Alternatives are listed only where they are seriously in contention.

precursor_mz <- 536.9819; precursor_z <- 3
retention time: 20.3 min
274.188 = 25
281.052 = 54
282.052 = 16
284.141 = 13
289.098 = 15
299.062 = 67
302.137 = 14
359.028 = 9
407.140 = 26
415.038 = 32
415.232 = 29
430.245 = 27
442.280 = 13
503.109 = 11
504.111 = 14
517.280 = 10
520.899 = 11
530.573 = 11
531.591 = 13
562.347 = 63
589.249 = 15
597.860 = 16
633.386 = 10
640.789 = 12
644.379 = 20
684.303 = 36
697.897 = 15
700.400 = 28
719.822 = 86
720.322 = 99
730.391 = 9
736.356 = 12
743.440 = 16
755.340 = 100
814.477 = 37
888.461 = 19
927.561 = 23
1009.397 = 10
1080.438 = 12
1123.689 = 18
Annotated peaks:
- 415.23: y4
- 644.38: y6 +TK
- 743.44: y7 +V
- 814.48: y8 +A
- 927.56: y9 +L
- 1123.69: y11 +PV
- 562.35: y11^2+
- 633.39: y13^2+ +AA
- 697.90: y14^2+ +E
- 597.86: b12^2+
- 302.14: internal-TEA
Suggested sequence: LTEAAPVLAVTKPGNK (99%)
Modifications: none
Formula: C72H125N19O22
Calculated monoisotopic mass: 1607.9247 Da
Matched intensity: 25%
Bond coverage: 8 of 15
Protein: Long-chain-fatty-acid CoA ligase (MXAN_1528, Q1DC43)
Protein positions: 903-918
Stretches of unproven order: L1-T2, P6-V7, T11-K12, P13-K16

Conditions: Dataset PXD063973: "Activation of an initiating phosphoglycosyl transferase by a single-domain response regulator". The material is from Myxococcus xanthus DK 1622. Experimental condition: strain: DK1622 background; material: cells. Protease for the digest: trypsin. Fragmentation was carried out by HCD, with Orbitrap Exploris 480 as the instrument.